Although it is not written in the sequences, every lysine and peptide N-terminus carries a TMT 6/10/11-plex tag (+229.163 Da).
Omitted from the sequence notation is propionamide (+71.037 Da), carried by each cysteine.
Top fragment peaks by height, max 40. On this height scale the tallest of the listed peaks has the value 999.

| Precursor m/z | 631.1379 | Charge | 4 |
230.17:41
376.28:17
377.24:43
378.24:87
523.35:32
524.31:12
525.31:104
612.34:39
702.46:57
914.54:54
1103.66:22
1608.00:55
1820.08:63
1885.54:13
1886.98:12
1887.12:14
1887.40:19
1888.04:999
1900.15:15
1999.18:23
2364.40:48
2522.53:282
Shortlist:
* KDPN(deam)KLVLCEVFK (0.75)
* none of these (0.25)
Precursor neutral mass: 2520.522 Da
Annotation: 376.28 -> y1 | 523.35 -> y2 | 1608.00 -> y9 | 1820.08 -> y11 | 702.46 -> b2 | 914.54 -> b4 | 1999.18 -> b11 | 230.17 -> cleaved tag

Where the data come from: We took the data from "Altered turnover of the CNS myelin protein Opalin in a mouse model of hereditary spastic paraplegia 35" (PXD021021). The sample analysed here came from Mus musculus. Sample conditions: material: brain myelin; mixed conditions: wild type and FA2H knockout at 6, 13 and 17 months. Enzyme: trypsin. The experiment used LTQ Orbitrap Velos as its mass spectrometer. Where isotope peaks gave a fragment's charge, it was converted to its singly charged m/z.